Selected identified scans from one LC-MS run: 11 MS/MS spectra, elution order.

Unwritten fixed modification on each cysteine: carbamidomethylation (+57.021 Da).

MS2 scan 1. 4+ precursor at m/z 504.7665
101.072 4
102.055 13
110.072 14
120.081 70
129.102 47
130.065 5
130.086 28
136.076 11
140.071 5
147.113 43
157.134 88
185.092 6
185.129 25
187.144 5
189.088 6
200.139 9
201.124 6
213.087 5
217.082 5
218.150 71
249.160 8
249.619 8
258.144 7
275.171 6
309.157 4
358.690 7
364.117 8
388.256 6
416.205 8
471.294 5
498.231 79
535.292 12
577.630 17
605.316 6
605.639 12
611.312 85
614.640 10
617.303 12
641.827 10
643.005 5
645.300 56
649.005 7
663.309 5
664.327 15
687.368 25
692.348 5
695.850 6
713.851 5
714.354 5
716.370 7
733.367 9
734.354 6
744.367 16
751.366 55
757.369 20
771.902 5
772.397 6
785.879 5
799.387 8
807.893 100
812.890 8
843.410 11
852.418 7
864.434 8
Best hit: ALTSVHPRTRYSAGWDAK
Probability: 0.90
Could also be: -
Formula: C89H138N28O26 | Order not shown by the fragments: S4-Y11, S12-D16
What each peak is: 157.13: a2 | 611.31: y16^3 | 218.15: y2 | 129.10: y1-H2O | 147.11: y1 | 130.09: y1-NH3 | 185.13: b2 | 577.63: y15^3 | 110.07: H immonium | 136.08: Y immonium | 200.14: y2-H2O | 649.01: y17^3 | 201.12: y2-NH3 | 695.85: y12-NH3^2 | 734.35: y7
Probably co-isolated: ETERFVSEM(ox)LQK (3+), giving 275.17: y2 | 388.26: y3 | 535.29: y4 | 663.31: b5 | 751.37: y6

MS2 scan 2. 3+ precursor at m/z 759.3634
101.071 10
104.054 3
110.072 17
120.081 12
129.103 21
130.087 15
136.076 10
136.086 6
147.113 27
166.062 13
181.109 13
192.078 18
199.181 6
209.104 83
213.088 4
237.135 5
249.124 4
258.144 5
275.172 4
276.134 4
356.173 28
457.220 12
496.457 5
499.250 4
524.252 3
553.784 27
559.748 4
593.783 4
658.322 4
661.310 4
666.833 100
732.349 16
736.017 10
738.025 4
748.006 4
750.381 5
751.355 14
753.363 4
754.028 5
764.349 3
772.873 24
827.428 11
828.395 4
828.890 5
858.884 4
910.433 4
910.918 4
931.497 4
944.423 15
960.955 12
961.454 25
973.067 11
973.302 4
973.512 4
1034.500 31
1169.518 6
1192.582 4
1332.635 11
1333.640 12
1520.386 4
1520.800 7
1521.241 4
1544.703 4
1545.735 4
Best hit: AHFTFQPDPEPREYGQTQK
Probability: 0.90
Could also be: -
Formula: C102H146N28O32 | Order not shown by the fragments: A1-H2, F5-Q6, P7-D8, P9-E10, P11-T17
What each peak is: 666.83: y11^2 | 209.10: b2 | 1034.50: y17^2 | 356.17: b3 | 147.11: y1 | 553.78: y9^2 | 961.45: y16^2 M+1 | 772.87: y13^2 | 129.10: y1-H2O | 110.07: H immonium | 732.35: b6 | 944.42: b8 | 130.09: y1-NH3 | 181.11: a2 | 120.08: F immonium | 457.22: b4 | 960.96: y16^2 | 101.07: Q immonium | 136.08: Y immonium | 258.14: y2-NH3 | 828.89: y14-NH3^2 M+1 | 910.43: y15^2 | 828.40: y14-NH3^2 | 276.13: int. FQ | 753.36: p-H2O^3 | 658.32: y11-NH3^2 | 213.09: int. PD | 249.12: int. FT | 275.17: y2 | 524.25: int. FTFQ

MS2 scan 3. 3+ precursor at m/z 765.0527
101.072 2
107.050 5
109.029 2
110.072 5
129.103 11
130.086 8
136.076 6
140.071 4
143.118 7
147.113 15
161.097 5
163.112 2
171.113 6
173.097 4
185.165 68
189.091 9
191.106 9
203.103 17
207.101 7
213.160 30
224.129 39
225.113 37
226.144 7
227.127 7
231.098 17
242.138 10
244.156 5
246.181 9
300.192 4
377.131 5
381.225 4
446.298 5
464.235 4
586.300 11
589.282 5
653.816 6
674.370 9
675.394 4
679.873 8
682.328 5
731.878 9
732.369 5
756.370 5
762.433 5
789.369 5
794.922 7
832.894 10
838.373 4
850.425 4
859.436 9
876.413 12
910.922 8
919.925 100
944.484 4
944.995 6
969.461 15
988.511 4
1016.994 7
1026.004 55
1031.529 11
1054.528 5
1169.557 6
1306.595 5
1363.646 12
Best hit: LKIVSSSDVGHDEYSTQSLVK via the M+1 peak
Probability: 0.90
Could also be: -
Formula: C99H162N26O36 | Order not shown by the fragments: L1-K2, D8-V9, E13-Y14, T16-Q17, S18-L19
What each peak is: 919.93: y17^2 | 185.17: int. IV-CO | 1026.00: y19^2 | 213.16: int. IV | 969.46: y18^2 | 147.11: y1 | 1363.65: y12 | 876.41: y16^2 | 129.10: y1-H2O | 832.89: y15^2 | 246.18: y2 | 910.92: y17-H2O^2 | 130.09: y1-NH3 | 1016.99: y19-H2O^2 | 1169.56: y10 | 653.82: y11^2 | 136.08: Y immonium | 789.37: y14^2 | 377.13: int. SSSD | 762.43: y7 | 682.33: y12^2 | 446.30: y4 | 1054.53: y9 | 110.07: H immonium | 675.39: y6 | 300.19: int. IVS | 101.07: Q immonium

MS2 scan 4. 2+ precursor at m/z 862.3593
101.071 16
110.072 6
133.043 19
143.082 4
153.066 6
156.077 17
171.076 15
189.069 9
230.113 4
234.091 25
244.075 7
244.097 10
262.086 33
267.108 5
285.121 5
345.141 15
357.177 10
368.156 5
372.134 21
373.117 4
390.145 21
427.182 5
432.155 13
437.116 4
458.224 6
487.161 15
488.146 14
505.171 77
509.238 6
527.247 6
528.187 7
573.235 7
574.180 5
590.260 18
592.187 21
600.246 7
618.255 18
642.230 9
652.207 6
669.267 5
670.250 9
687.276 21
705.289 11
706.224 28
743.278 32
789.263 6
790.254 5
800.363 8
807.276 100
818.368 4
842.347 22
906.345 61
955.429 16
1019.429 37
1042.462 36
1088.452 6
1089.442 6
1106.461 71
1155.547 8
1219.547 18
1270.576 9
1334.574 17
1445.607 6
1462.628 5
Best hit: CTQDLSLVTNCM(ox)EH
Probability: 0.99
Could also be: -
Formula: C67H110N20O27S3 | Order not shown by the fragments: C1-T2
What each peak is: 807.28: y6 | 505.17: b4 | 1106.46: y9 | 906.35: y7 | 1019.43: y8 | 1042.46: y9-CH4SO | 262.09: b2 | 743.28: y6-CH4SO | 706.22: y5 | 234.09: a2 | 842.35: y7-CH4SO | 592.19: y4 | 372.13: b3-H2O | 687.28: b6-H2O | 390.15: b3 | 133.04: a1 | 1219.55: y10 | 618.26: b5 | 590.26: a5 | 156.08: y1 | 1334.57: y11 | 101.07: Q immonium | 955.43: y8-CH4SO | 487.16: b4-H2O | 345.14: int. TQD | 488.15: b4-NH3 | 432.16: y3 | 705.29: b6 | 357.18: int. QDL | 1270.58: y11-CH4SO | 642.23: y5-CH4SO | 1155.55: y10-CH4SO | 800.36: b7-H2O | 244.08: b2-H2O | 600.25: b5-H2O | 528.19: y4-CH4SO | 1089.44: y9-NH3 | 1445.61: y12-NH3 | 1088.45: y9-H2O | 110.07: H immonium | 789.26: y6-H2O | 458.22: int. TQDL | 285.12: y2 | 574.18: y4-H2O | 1462.63: y12 | 790.25: y6-NH3 | 267.11: y2-H2O | 368.16: y3-CH4SO | 818.37: b7 | 230.11: int. TQ | 437.12: int. CM(ox)E | 373.12: b3-NH3

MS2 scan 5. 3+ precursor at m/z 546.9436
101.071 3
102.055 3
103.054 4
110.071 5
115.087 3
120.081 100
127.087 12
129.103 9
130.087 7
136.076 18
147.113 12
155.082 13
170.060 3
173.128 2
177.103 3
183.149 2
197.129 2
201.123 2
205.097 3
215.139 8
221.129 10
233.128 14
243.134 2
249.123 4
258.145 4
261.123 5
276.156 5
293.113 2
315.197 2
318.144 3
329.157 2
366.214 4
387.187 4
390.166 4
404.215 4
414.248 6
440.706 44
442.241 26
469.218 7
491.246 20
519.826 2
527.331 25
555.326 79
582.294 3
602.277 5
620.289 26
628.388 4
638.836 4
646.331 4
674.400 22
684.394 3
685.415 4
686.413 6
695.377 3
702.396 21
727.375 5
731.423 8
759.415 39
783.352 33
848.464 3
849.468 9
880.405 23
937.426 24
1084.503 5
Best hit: RDGLLFGPYESQEK
Probability: 0.99
Could also be: -
Formula: C73H111N19O24 | Order not shown by the fragments: R1-G3
What each peak is: 120.08: F immonium | 555.33: b5 | 440.71: y7^2 | 759.42: b7 | 783.35: y6 | 442.24: b4 | 620.29: y5 | 527.33: a5 | 937.43: y8 | 880.41: y7 | 674.40: a6 | 702.40: b6 | 491.25: y4 | 136.08: Y immonium | 233.13: int. PY-CO | 155.08: int. GP | 127.09: int. GP-CO | 147.11: y1 | 129.10: y1-H2O | 731.42: a7 | 469.22: y8^2 | 130.09: y1-NH3 | 414.25: a4 | 261.12: int. PY | 276.16: y2 | 1084.50: y9 | 602.28: y5-H2O | 258.15: y2-H2O | 387.19: y3-NH3 | 404.22: y3 | 390.17: int. PYE | 205.10: int. FG | 177.10: int. FG-CO | 102.06: E immonium | 101.07: Q immonium | 318.14: int. GPY | 329.16: b3 | 293.11: int. YE

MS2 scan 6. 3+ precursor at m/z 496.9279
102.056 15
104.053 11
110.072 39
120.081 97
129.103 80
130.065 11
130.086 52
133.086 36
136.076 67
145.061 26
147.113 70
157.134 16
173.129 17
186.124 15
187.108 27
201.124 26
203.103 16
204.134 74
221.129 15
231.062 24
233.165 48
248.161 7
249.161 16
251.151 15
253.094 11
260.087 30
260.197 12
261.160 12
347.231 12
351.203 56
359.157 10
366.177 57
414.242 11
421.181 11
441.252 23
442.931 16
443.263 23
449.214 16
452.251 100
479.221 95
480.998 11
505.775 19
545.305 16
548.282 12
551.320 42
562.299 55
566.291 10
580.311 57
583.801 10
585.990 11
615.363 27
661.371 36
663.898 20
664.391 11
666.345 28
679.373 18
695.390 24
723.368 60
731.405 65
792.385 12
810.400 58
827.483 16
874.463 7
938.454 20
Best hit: LDHLTVSGDVTFGK
Probability: 0.99
Could also be: -
Formula: C66H105N17O22 | Order not shown by the fragments: L1-H3, L4-T5
What each peak is: 452.25: y4 | 120.08: F immonium | 129.10: y1-H2O | 204.13: y2 | 147.11: y1 | 723.37: y7 | 810.40: y8 | 366.18: b3 | 580.31: b5 | 351.20: y3 | 562.30: y11^2 | 130.09: y1-NH3 | 551.32: y5 | 110.07: H immonium | 661.37: b6-H2O | 260.09: int. SGD | 666.35: y6 | 187.11: y2-NH3 | 201.12: a2 | 145.06: int. SG | 938.45: b9 | 679.37: b6 | 186.12: y2-H2O | 251.15: int. HL | 792.39: y8-H2O | 253.09: int. DH | 359.16: int. VSGD

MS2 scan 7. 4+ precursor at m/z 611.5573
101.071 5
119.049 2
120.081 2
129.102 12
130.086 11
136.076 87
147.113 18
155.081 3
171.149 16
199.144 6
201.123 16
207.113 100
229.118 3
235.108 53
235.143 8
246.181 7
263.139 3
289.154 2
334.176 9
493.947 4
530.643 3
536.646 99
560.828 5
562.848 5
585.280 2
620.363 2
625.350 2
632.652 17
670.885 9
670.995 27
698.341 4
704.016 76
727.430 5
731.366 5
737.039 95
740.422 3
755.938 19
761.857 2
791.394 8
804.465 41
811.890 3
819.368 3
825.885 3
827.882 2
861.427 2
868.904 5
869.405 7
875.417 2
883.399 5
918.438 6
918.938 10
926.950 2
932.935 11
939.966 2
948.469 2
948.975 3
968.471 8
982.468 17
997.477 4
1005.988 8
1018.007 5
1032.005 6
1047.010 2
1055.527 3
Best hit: AYVVDCSNREEIYRSLNQVK
Probability: 0.90
Could also be: -
Formula: C104H167N31O35S | Order not shown by the fragments: C6-E10, I12-Q18
What each peak is: 207.11: a2 | 737.04: y18^3 | 136.08: Y immonium | 704.02: y17^3 | 235.11: b2 | 671.00: y16^3 | 147.11: y1 | 632.65: y15^3 | 201.12: int. SL | 171.15: int. VV-CO | 129.10: y1-H2O | 130.09: y1-NH3 | 334.18: b3 | 235.14: int. YV-CO | 791.39: y19^3 | 1005.99: y16^2 | 869.41: b14-H2O^2 | 246.18: y2 | 199.14: int. VV | 101.07: Q immonium | 560.83: y9^2 | 997.48: y16-NH3^2 | 263.14: int. YV | 1055.53: y17^2 | 948.98: y15^2 M+1 | 948.47: y15^2 | 625.35: y10^2 | 1047.01: y17-NH3^2 | 939.97: y15-NH3^2

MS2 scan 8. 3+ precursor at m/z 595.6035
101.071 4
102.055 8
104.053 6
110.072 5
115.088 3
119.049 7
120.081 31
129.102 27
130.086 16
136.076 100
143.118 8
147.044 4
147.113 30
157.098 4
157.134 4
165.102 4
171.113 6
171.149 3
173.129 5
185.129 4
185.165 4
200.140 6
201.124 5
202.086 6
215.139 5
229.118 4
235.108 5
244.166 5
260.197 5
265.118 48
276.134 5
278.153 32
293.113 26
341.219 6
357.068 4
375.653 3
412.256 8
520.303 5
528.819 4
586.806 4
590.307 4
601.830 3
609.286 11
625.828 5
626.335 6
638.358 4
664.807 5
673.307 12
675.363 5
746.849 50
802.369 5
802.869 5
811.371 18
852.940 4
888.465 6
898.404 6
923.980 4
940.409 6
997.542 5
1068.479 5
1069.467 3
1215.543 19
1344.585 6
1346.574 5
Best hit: YEFQYRPSFSSDMK
Probability: 0.99
Could also be: -
Formula: C81H113N19O25S | Order not shown by the fragments: F3-Q4, Y5-R6, P7-D12
What each peak is: 136.08: Y immonium | 746.85: y12^2 | 265.12: a2 | 278.15: y2 | 120.08: F immonium | 147.11: y1 | 129.10: y1-H2O | 293.11: b2 | 811.37: y13^2 | 130.09: y1-NH3 | 609.29: y10^2 | 102.06: E immonium | 104.05: M immonium | 898.40: y8 | 276.13: int. FQ | 802.87: y13-H2O^2 M+1 | 664.81: y11-NH3^2 | 235.11: int. SF | 802.37: y13-H2O^2 | 101.07: Q immonium

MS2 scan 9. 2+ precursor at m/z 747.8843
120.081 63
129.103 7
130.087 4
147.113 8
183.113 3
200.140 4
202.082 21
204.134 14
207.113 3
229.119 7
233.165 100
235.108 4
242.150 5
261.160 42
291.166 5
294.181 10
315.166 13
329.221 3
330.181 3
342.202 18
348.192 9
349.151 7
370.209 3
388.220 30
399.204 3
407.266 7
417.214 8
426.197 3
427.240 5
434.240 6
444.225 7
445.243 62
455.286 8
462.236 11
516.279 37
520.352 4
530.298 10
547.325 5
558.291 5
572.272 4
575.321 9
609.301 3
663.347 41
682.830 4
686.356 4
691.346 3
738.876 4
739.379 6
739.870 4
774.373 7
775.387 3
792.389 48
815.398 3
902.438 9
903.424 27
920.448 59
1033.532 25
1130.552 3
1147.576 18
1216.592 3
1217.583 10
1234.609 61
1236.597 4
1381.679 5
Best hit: LFSNLQEFAGPSGK
Probability: 0.99
Could also be: -
Formula: C68H103N17O21 | Order not shown by the fragments: none
What each peak is: 233.17: a2 | 120.08: F immonium | 445.24: y5 | 1234.61: y12 | 920.45: y9 | 792.39: y8 | 261.16: b2 | 663.35: y7 | 516.28: y6 | 388.22: y4 | 903.42: y9-NH3 | 1033.53: y10 | 202.08: int. SN | 1147.58: y11 | 204.13: y2 | 315.17: int. SNL | 462.24: b4 | 1217.58: y12-NH3 | 902.44: y9-H2O | 575.32: b5 | 348.19: b3 | 147.11: y1 | 349.15: int. FSN | 774.37: y8-H2O | 444.23: b4-H2O | 129.10: y1-H2O | 739.38: p-H2O^2 M+1 | 434.24: a4 | 291.17: y3 | 558.29: b5-NH3 | 547.33: a5 | 1381.68: y13 | 242.15: int. LQ | 235.11: int. FS | 130.09: y1-NH3 | 682.83: y13-NH3^2 | 686.36: b6-NH3 | 738.88: p-H2O^2 | 370.21: y4-H2O | 330.18: b3-H2O | 1130.55: y11-NH3 | 691.35: y13^2 | 207.11: int. FS-CO | 1216.59: y12-H2O | 815.40: b7-NH3

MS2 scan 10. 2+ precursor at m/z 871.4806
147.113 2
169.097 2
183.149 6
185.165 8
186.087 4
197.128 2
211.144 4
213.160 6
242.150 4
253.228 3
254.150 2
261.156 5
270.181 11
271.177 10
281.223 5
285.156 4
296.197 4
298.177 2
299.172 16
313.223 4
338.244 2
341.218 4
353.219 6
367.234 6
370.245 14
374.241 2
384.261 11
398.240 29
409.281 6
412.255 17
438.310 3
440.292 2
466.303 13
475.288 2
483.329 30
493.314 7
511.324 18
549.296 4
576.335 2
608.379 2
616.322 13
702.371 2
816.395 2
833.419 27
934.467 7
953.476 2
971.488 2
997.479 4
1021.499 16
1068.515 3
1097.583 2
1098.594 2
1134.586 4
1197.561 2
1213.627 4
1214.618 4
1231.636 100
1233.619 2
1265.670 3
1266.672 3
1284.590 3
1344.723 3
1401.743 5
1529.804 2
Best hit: VLGAGLPISTPCTTINK
Probability: 0.99
Could also be: -
Formula: C76H132N20O24S | Order not shown by the fragments: V1-L2, P11-C12
What each peak is: 1231.64: y11 | 483.33: a6 | 398.24: b5 | 833.42: y7 | 511.32: b6 | 1021.50: y9 | 299.17: int. LGAG | 370.25: a5 | 616.32: y11^2 | 270.18: b3 | 185.17: a2 | 934.47: y8 | 493.31: b6-H2O | 183.15: int. LP-CO | 213.16: b2 | 1401.74: y13 | 261.16: y2 | 341.22: b4 | 1134.59: y10 | 1214.62: y11-NH3 | 211.14: int. LP | 313.22: a4 | 186.09: int. GAG | 242.15: int. LGA | 1213.63: y11-H2O | 1344.72: y12 | 475.29: y4 | 1529.80: y15 | 608.38: b7 | 576.34: y5 | 816.40: y7-NH3 | 298.18: int. PIS | 374.24: y3 | 147.11: y1

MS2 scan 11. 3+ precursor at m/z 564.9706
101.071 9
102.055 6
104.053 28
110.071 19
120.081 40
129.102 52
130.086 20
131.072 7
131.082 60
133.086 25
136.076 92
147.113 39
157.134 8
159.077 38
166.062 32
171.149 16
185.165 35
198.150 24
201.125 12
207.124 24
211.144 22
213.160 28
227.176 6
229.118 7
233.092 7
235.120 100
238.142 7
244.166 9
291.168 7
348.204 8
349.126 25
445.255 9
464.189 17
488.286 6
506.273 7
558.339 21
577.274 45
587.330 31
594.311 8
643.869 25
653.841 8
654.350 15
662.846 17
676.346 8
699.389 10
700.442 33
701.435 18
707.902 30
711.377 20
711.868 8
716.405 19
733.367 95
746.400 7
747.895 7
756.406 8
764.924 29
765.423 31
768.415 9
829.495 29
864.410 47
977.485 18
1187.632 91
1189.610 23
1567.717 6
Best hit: SAIPHPLIMGVIREC
Probability: 0.99
Could also be: -
Formula: C74H125N21O20S2 | Order not shown by the fragments: S1-A2, P6-L7, R13-C15
What each peak is: 733.37: y6 | 1187.63: y10 | 131.08: a2 | 864.41: y7 | 577.27: y4 | 159.08: b2 | 829.50: b8 | 104.05: M immonium | 558.34: int. PHPLI | 711.38: y12^2 | 716.41: b7 | 110.07: H immonium | 977.49: y8 | 464.19: y3 | 662.85: y11^2 | 445.26: int. IPHP | 244.17: a3 | 653.84: y11-H2O^2 | 348.20: int. IPH | 676.35: y5 | 594.31: y10^2 | 506.27: b5 | 102.06: E immonium

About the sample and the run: The sample was prepared from Homo sapiens. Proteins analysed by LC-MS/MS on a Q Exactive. Fragmentation = HCD.